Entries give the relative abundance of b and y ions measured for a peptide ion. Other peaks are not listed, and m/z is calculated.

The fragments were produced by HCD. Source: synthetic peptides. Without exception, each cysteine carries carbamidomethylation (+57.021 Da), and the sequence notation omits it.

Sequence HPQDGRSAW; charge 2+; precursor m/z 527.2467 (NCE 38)
205.10 10 y1
235.12 35 b2
276.13 2 y2
346.17 2 b6^2
363.17 2 y3
389.68 2 b7^2
425.20 22 b8^2
458.72 25 y8^2
478.20 2 b4
576.29 42 y5
691.32 37 y6
691.33 37 b6
819.37 38 y7
916.43 100 y8

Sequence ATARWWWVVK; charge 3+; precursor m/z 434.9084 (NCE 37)
147.11 100 y1
173.09 23 b2
246.18 73 y2
345.25 20 y3
400.23 24 b4
529.27 4 b8^2
531.33 12 y4
565.82 4 y8^2
586.31 10 b5
616.34 4 y9^2
717.41 2 y5
772.39 9 b6
1059.59 1 y7

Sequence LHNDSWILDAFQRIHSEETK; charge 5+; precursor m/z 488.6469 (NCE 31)
147.11 16 y1
248.16 24 y2
251.15 26 b2
365.19 6 b3
365.67 3 y6^2
425.55 3 y10^3
449.23 15 y11^3
480.22 16 b4
487.58 24 y12^3
500.26 4 y8^2
506.25 4 y4
525.27 52 y13^3
562.97 6 y14^3
564.29 12 y9^2
567.25 32 b5
593.28 16 y5
637.83 23 y10^2
673.35 54 y11^2
730.34 6 y6
730.86 100 y12^2
731.36 80 b18^3
753.33 32 b6
787.40 35 y13^2
843.94 2 y14^2
866.42 4 b7

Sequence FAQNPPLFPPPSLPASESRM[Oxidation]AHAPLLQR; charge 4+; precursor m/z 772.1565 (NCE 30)
175.12 22 y1
219.11 11 b2
313.70 4 y5^2
347.17 10 b3
461.21 10 b4
558.27 4 b5
560.63 9 y15^3
626.40 13 y5
648.35 8 y11^2
659.68 5 y18^3
692.03 40 y19^3
724.38 61 y20^3
768.40 15 b7
773.41 100 y21^3
840.44 46 y15^2
875.80 19 y24^3
896.98 4 y16^2
915.47 24 b8
940.49 8 y17^2
989.02 39 y18^2
1037.55 36 y19^2
1086.07 35 y20^2
1109.58 10 b10

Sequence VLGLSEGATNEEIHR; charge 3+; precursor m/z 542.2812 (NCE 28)
175.12 6 y1
213.13 1 y3^2
213.16 24 b2
270.18 9 b3
312.18 6 y2
383.27 1 b4
425.26 4 y3
449.72 1 y7^2
513.75 10 y9^2
554.30 4 y4
578.27 8 y10^2
621.79 38 y11^2
656.36 1 b7
678.33 9 y12^2
683.35 3 y5
706.84 100 y13^2
727.40 2 b8
763.38 20 y14^2
797.39 6 y6
898.44 8 y7
969.47 4 y8
1026.50 8 y9
1155.54 2 y10
1242.57 2 y11

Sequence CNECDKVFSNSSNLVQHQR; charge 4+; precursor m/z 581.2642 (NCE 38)
175.12 22 y1
220.62 6 y3^2
275.08 20 b2
303.18 26 y2
334.19 5 y5^2
390.73 5 y6^2
404.12 20 b3
440.24 46 y3
447.75 6 y7^2
491.26 7 y8^2
534.78 5 y9^2
564.15 3 b4
568.30 100 y4
635.32 8 y11^2
640.31 2 y16^3
667.36 62 y5
671.26 2 b11^2
679.18 7 b5
708.85 5 y12^2
780.45 24 y6
807.28 2 b6
894.49 19 y7
906.34 6 b7
981.52 16 y8
1068.55 10 y9

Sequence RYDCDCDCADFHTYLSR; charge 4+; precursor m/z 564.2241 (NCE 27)
175.12 5 y1
262.15 7 y2
298.12 5 b4^2
320.17 13 b2
320.18 13 y5^2
355.63 18 b5^2
375.24 9 y3
388.71 13 y6^2
423.86 9 y10^3
435.20 43 b3
435.65 4 b6^2
462.24 26 y7^2
493.16 5 b7^2
515.55 10 y12^3
519.75 39 y8^2
538.30 14 y4
553.89 1 y13^3
555.27 80 y9^2
595.23 38 b4
635.29 100 y10^2
639.35 29 y5
692.80 96 y11^2
710.26 67 b5
772.82 24 y12^2
776.40 15 y6
830.33 3 y13^2
870.29 10 b6
923.47 9 y7
985.31 12 b7
1038.50 7 y8
1109.54 3 y9

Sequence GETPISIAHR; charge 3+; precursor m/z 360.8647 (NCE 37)
156.59 6 y2^2
175.12 68 y1
187.07 38 b2
192.11 3 y3^2
248.65 1 y4^2
288.12 2 b3
292.17 3 y5^2
312.18 22 y2
348.71 1 y6^2
383.21 53 y3
496.30 21 y4
583.33 100 y5
696.42 30 y6
793.47 3 y7

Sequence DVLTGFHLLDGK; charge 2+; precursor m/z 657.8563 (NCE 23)
147.11 9 y1
204.13 52 y2
215.10 46 b2
319.16 18 y3
328.19 28 b3
429.23 23 b4
432.25 14 y4
486.26 5 b5
494.27 30 y9^2
545.33 8 y5
550.81 100 y10^2
600.34 19 y11^2
633.32 3 b6
682.39 17 y6
770.38 9 b7
829.46 23 y7
883.47 8 b8
886.48 87 y8
987.53 45 y9
996.55 10 b9
1100.61 16 y10
1111.58 24 b10
1168.60 4 b11

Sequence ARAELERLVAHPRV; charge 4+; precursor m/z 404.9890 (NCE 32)
118.09 1 y1
186.12 12 y3^2
214.62 1 b4^2
228.15 3 b2
254.65 5 y4^2
271.16 1 b5^2
274.19 5 y2
276.16 1 b7^3
290.17 1 y5^2
299.18 1 b3
316.53 1 y8^3
335.68 1 b6^2
339.71 1 y6^2
371.24 100 y3
396.25 1 y7^2
397.24 1 y10^3
413.73 21 b7^2
416.24 3 b11^3
428.23 9 b4
440.26 1 y11^3
463.94 1 y12^3
470.27 14 b8^2
474.30 1 y8^2
508.30 6 y4
519.81 39 b9^2
538.82 1 y9^2
555.32 80 b10^2
579.34 3 y5
595.36 2 y10^2
623.85 4 b11^2
659.88 1 y11^2
670.35 2 b6
672.38 1 b12^2
678.40 1 y6
695.40 1 y12^2
791.49 1 y7
1038.61 1 b9
1109.64 1 b10

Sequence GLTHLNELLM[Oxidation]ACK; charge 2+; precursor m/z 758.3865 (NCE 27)
147.11 15 y1
171.11 6 b2
272.16 7 b3
307.14 36 y2
378.18 33 y3
409.22 44 b4
439.74 1 b8^2
496.28 1 b9^2
522.30 61 b5
525.22 28 y4
569.80 8 b10^2
605.32 4 b11^2
622.81 100 y10^2
636.35 13 b6
638.30 22 y5
673.33 90 y11^2
685.33 2 b12^2
729.88 7 y12^2
751.38 23 y6
765.39 22 b7
878.47 22 b8
880.43 16 y7
991.56 28 b9
994.47 77 y8
1107.55 49 y9
1138.59 18 b10
1209.63 17 b11
1244.61 12 y10
1345.66 2 y11
1369.66 7 b12

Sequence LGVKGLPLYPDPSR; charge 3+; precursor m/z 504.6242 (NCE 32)
171.11 1 b2
175.12 6 y1
180.11 1 y3^2
262.15 1 y2
270.18 1 b3
286.15 30 y5^2
333.22 9 b7^2
359.20 100 y3
367.68 4 y6^2
389.76 1 b8^2
398.28 1 b4
455.30 2 b5
474.23 10 y4
568.38 20 b6
571.28 63 y5
665.43 5 b7
734.35 7 y6
778.52 45 b8
847.43 1 y7
941.58 5 b9
944.48 1 y8

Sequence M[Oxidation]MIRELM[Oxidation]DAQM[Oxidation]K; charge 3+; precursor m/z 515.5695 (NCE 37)
147.11 100 y1
274.64 7 b4^2
279.08 30 b2
294.15 67 y2
339.16 10 b5^2
422.21 12 y3
493.24 43 y4
526.73 11 b8^2
548.27 14 b4
608.27 39 y5
633.81 15 y10^2
677.31 35 b5
790.40 17 b6
1052.46 9 b8

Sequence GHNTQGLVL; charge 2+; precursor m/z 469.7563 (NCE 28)
132.10 29 y1
195.09 3 b2
231.17 33 y2
298.13 5 b6^2
309.13 3 b3
354.67 12 b7^2
404.21 1 b8^2
410.18 4 b4
538.24 7 b5
595.26 40 b6
708.34 100 b7
807.41 27 b8